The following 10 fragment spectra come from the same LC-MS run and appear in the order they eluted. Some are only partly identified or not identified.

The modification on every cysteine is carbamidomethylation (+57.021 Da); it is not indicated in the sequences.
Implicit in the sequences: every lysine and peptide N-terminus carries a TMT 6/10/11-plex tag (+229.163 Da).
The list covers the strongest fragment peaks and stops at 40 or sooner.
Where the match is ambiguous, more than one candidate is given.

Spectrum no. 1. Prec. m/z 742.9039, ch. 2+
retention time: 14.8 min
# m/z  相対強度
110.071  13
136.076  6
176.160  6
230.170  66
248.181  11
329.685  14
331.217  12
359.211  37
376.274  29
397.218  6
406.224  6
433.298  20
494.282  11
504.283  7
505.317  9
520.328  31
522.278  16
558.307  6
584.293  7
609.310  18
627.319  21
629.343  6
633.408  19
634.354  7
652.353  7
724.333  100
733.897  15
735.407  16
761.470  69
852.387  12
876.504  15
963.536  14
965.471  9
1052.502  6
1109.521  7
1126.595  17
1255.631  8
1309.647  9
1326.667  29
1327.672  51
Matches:
* EYSN(+0.98)QLSGK, firm, 99%
Precursor mass error: +0.6 ppm
Matched intensity: 69%
Backbone bonds with an ion: 8 of 8
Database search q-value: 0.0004
Observed mass: 1483.793 Da
Residues the ladder does not order: none
Ion assignments:
m/z 724.333: b4
m/z 761.470: y5
m/z 230.170: cleaved tag
m/z 359.211: b1
m/z 520.328: y3
m/z 376.274: y1
m/z 433.298: y2
m/z 633.408: y4
m/z 609.310: b3
m/z 1126.595: y8
m/z 522.278: b2
m/z 733.897: precursor-H2O++
m/z 876.504: y6
m/z 963.536: y7
m/z 852.387: b5
m/z 331.217: a1
m/z 494.282: a2
m/z 965.471: b6
m/z 1109.521: b8
m/z 136.076: imm. Y
m/z 1052.502: b7

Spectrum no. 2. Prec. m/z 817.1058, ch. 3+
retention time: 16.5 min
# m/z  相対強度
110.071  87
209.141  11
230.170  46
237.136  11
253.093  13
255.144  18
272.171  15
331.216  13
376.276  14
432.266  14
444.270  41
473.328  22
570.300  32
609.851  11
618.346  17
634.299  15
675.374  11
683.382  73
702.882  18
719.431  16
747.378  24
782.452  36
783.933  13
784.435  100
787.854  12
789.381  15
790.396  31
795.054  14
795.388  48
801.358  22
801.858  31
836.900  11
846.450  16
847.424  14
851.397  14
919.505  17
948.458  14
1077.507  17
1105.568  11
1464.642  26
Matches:
* KAGGDFPSAN(+0.98)GEAGGEAPK picked at isotope +1, tentative, 60%
Observed mass: 2448.296 Da (M+1 peak)
Ion assignments:
m/z 230.170: cleaved tag
m/z 444.270: b5++
m/z 473.328: y2
m/z 702.882: b10++
m/z 376.276: y1
m/z 609.851: b8++

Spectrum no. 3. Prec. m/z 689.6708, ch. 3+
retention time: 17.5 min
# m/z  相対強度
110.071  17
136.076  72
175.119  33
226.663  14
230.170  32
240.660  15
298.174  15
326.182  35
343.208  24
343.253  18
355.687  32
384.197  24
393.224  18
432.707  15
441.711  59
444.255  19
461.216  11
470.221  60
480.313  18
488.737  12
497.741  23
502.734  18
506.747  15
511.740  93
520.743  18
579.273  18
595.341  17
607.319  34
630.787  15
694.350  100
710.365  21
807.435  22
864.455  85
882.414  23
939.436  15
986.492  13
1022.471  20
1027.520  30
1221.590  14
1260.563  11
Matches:
* IHDN(+0.98)GDGTYGISYTPAR, firm, 99%
Precursor mass error: -0.1 ppm
Matched intensity: 87%
Backbone bonds with an ion: 15 of 16
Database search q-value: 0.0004
From protein: CgABP260 (Q90WF0)
Observed mass: 2065.991 Da
Residues the ladder does not order: P15-A16
Ion assignments:
m/z 694.350: y6
m/z 511.740: b8-H2O++
m/z 864.455: y8
m/z 136.076: imm. Y
m/z 470.221: b7++
m/z 441.711: b6++
m/z 326.182: y3-NH3
m/z 607.319: y5
m/z 175.119: y1
m/z 355.687: b4++
m/z 230.170: cleaved tag
m/z 1027.520: y9
m/z 384.197: b5++
m/z 343.208: y3
m/z 882.414: b6
m/z 807.435: y7
m/z 710.365: b4
m/z 1022.471: b8-H2O
m/z 444.255: y4
m/z 480.313: b2
m/z 343.253: b1
m/z 520.743: b8++
m/z 110.071: imm. H
m/z 595.341: b3
m/z 298.174: b3++
m/z 939.436: b7
m/z 432.707: b6-H2O++
m/z 240.660: b2++
m/z 630.787: b10++
m/z 461.216: b7-H2O++
m/z 1260.563: b10

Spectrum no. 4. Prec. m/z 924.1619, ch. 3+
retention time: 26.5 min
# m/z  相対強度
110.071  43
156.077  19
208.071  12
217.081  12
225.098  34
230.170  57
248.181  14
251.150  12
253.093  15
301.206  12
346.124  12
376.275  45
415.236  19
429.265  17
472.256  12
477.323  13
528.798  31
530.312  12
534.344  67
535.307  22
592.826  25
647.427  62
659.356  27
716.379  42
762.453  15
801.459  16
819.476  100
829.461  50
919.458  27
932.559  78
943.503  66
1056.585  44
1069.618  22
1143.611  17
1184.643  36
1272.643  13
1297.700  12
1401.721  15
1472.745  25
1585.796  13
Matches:
* AQTEGINISEEALN(+0.98)HLGDIGTK picked at isotope +1, good, 90%
Matched intensity: 85%
Backbone bonds with an ion: 19 of 21
From protein: RuvB-like helicase (RUVBL1, A0A8V1AE58)
Observed mass: 2769.464 Da (M+1 peak)
Residues the ladder does not order: E10-A12
Ion assignments:
m/z 819.476: y6
m/z 932.559: y7
m/z 534.344: y3
m/z 943.503: b7
m/z 647.427: y4
m/z 230.170: cleaved tag
m/z 829.461: b6
m/z 376.275: y1
m/z 1056.585: b8
m/z 110.071: imm. H
m/z 716.379: b5
m/z 1184.643: y9
m/z 225.098: int. N(+0.98)H-CO
m/z 919.458: b15++
m/z 659.356: b4
m/z 1472.745: b12
m/z 592.826: y9++
m/z 1069.618: y8
m/z 1143.611: b9
m/z 429.265: b2
m/z 801.459: y6-H2O
m/z 253.093: int. N(+0.98)H
m/z 762.453: y5
m/z 477.323: y2
m/z 530.312: b3
m/z 251.150: int. HL
m/z 217.081: int. SE
m/z 301.206: b1
m/z 346.124: int. SEE

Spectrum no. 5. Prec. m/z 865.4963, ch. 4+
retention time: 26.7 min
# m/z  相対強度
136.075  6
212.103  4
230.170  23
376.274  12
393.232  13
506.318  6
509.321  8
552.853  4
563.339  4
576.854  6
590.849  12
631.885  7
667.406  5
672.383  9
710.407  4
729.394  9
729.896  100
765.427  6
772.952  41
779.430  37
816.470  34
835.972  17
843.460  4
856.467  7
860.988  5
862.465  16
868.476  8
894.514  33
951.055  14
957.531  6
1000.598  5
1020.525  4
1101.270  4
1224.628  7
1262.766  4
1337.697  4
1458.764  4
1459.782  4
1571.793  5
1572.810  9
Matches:
* VKETTYYDVLGVSPNASAEELKK picked at isotope +1, firm, 99%
Matched intensity: 76%
Backbone bonds with an ion: 12 of 22
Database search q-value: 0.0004
Observed mass: 3457.956 Da (M+1 peak)
Residues the ladder does not order: V1-T5, G11-V12, P14-N15, S17-A18, E19-K22
Ion assignments:
m/z 729.896: b8++
m/z 772.952: y10++
m/z 779.430: b9++
m/z 816.470: y11++
m/z 894.514: y13++
m/z 230.170: cleaved tag
m/z 835.972: b10++
m/z 951.055: y14++
m/z 590.849: b6++
m/z 376.274: y1
m/z 672.383: b7++
m/z 509.321: b5++
m/z 631.885: y7++
m/z 136.075: imm. Y
m/z 957.531: b13++
m/z 860.988: precursor-NH3++++
m/z 667.406: y8++
m/z 1000.598: y15++
m/z 212.103: int. PN
m/z 552.853: y5++
m/z 1262.766: y7

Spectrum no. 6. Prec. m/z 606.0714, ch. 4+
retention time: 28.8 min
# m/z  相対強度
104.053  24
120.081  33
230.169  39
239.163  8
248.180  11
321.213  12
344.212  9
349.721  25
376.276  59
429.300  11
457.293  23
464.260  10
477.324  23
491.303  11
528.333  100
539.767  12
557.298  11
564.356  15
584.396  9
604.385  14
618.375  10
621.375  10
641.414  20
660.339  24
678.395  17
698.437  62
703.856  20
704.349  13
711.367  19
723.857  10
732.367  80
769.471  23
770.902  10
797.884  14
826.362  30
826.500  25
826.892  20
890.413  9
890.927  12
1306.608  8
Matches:
* GLQLGPFPEM(+15.99)EWTNAQK picked at isotope +1, tentative, 40%
* GLQLGPFPEM(+15.99)EWTN(+0.98)AQK, speculative, 5%
The extra dalton could be deamidation or an isotope peak.
Observed mass: 2420.256 Da (M+1 peak)
Ion assignments under the best match:
m/z 528.333: b3
m/z 698.437: b5
m/z 376.276: y1
m/z 230.169: cleaved tag
m/z 120.081: imm. F
m/z 104.053: imm. M
m/z 641.414: b4

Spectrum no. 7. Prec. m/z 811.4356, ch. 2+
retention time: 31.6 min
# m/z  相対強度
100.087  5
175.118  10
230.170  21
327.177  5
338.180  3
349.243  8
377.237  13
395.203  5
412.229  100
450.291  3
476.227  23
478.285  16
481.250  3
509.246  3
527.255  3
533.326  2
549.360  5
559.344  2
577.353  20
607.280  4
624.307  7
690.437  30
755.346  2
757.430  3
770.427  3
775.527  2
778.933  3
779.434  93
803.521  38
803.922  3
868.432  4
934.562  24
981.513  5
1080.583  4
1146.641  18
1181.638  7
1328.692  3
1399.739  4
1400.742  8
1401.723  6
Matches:
* FTVLLMPN(+0.98)GPM(+15.99)R, good, 90%
* FTVLLMPN(+0.98)GP(+15.99)MR, speculative, 5%
Same sequence; the site is what is uncertain.
Precursor mass error: -0.3 ppm
Matched intensity: 88%
Backbone bonds with an ion: 8 of 11
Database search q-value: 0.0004
From protein: Proliferation-associated protein 2G4 (PA2G4, A0A1D5P7C6)
Observed mass: 1620.857 Da
Residues the ladder does not order: P7-N8, G9-M11
Ion assignments under the best match:
m/z 412.229: y4-CH4SO
m/z 779.434: precursor-CH4SO++
m/z 803.521: b5
m/z 690.437: b4
m/z 934.562: b6
m/z 476.227: y4
m/z 230.170: cleaved tag
m/z 577.353: b3
m/z 1146.641: b8
m/z 478.285: b2
m/z 377.237: b1
m/z 175.118: y1
m/z 349.243: a1
m/z 1181.638: y11-CH4SO
m/z 624.307: y6-CH4SO
m/z 981.513: y9-CH4SO
m/z 549.360: a3
m/z 868.432: y8-CH4SO
m/z 1080.583: y10-CH4SO
m/z 450.291: a2
m/z 527.255: y5-CH4SO
m/z 755.346: y7-CH4SO
m/z 775.527: a5
m/z 559.344: b3-H2O

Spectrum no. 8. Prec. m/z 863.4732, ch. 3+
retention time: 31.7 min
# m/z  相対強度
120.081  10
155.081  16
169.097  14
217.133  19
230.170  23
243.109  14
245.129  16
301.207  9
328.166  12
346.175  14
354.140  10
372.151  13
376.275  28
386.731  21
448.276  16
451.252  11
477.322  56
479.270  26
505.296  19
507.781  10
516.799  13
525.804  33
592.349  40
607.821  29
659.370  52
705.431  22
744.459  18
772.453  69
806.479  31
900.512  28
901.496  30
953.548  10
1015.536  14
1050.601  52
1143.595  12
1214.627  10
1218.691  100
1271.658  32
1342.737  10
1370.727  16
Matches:
* AFGPGLQ(+0.98)GGQAGVPAPFTIDTK, tentative, 60%
* AFGPGLQGGQ(+0.98)AGVPAPFTIDTK, speculative, 35%
Same sequence; the site is what is uncertain.
From protein: Filamin (Q90WF1)
Observed mass: 2587.398 Da
Ion assignments under the best match:
m/z 1218.691: y9
m/z 772.453: b6
m/z 477.322: y2
m/z 659.370: b5
m/z 1050.601: y7
m/z 592.349: y3
m/z 525.804: y7++
m/z 1271.658: b12
m/z 806.479: y5
m/z 901.496: b7
m/z 376.275: y1
m/z 230.170: cleaved tag
m/z 705.431: y4
m/z 217.133: int. PF-CO
m/z 505.296: b3
m/z 744.459: a6
m/z 448.276: b2
m/z 1370.727: b13
m/z 245.129: int. PF
m/z 155.081: int. GP
m/z 1015.536: b9
m/z 169.097: int. PA
m/z 243.109: int. GGQ
m/z 346.175: int. PFT
m/z 372.151: int. Q(+0.98)GGQ
m/z 516.799: y7-H2O++
m/z 328.166: int. PFT-H2O
m/z 1143.595: b10
m/z 1214.627: b11
m/z 953.548: y6
m/z 1342.737: a13
m/z 120.081: imm. F
m/z 301.207: b1

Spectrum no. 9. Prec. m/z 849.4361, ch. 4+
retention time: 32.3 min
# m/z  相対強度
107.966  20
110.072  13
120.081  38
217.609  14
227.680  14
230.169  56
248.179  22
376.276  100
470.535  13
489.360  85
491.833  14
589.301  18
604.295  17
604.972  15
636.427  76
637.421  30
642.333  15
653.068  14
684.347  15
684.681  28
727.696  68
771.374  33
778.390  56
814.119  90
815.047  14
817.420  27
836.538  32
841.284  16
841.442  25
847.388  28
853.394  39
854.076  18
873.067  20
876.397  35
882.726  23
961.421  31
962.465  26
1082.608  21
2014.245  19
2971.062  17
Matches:
* TEEEENPEHKEIQEMMDSLFLK picked at isotope +1, firm, 99%
Matched intensity: 56%
Backbone bonds with an ion: 12 of 21
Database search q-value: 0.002
From protein: U3 small nucleolar ribonucleoprotein protein MPP10 (MPHOSPH10, A0A8V0ZUM7)
Observed mass: 3393.715 Da (M+1 peak)
Residues the ladder does not order: T1-E3, P7-E11, I12-Q13, S18-L19
Ion assignments:
m/z 376.276: y1
m/z 489.360: y2
m/z 636.427: y3
m/z 727.696: b14+++
m/z 230.169: cleaved tag
m/z 853.394: b17+++
m/z 120.081: imm. F
m/z 771.374: b15+++
m/z 836.538: y5
m/z 961.421: b6
m/z 847.388: b5
m/z 684.681: b13+++
m/z 1082.608: y7
m/z 589.301: b3
m/z 604.295: b11+++
m/z 815.047: b16+++
m/z 110.072: imm. H

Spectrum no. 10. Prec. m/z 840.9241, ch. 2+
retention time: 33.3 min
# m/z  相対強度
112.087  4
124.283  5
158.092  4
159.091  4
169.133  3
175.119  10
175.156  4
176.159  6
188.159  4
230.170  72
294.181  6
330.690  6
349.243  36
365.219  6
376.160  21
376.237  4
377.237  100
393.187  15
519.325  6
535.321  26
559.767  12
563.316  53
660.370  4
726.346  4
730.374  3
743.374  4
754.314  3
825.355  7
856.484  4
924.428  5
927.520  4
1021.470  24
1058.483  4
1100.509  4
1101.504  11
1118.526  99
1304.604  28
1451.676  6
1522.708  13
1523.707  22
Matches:
* FWPPVATMEW(+31.99)R, good, 90%
Precursor mass error: +0.2 ppm
Matched intensity: 86%
Backbone bonds with an ion: 8 of 10
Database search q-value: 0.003
Observed mass: 1679.834 Da
Residues the ladder does not order: T7-E9
Ion assignments:
m/z 377.237: b1
m/z 1118.526: y9
m/z 230.170: cleaved tag
m/z 563.316: b2
m/z 349.243: a1
m/z 1304.604: y10
m/z 535.321: a2
m/z 1021.470: y8
m/z 376.160: y2-NH3
m/z 393.187: y2
m/z 559.767: y9++
m/z 1101.504: y9-NH3
m/z 175.119: y1
m/z 825.355: y6
m/z 294.181: int. PPV
m/z 365.219: int. PPVA
m/z 924.428: y7
m/z 1100.509: y9-H2O
m/z 159.091: imm. W
m/z 856.484: b5
m/z 927.520: b6
m/z 112.087: imm. R-NH3
m/z 660.370: b3
m/z 158.092: y1-NH3
m/z 754.314: y5

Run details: The sample originates from Gallus gallus. Proteins were proteolysed with trypsin. MS2 spectra: HCD, acquired on Q Exactive Plus.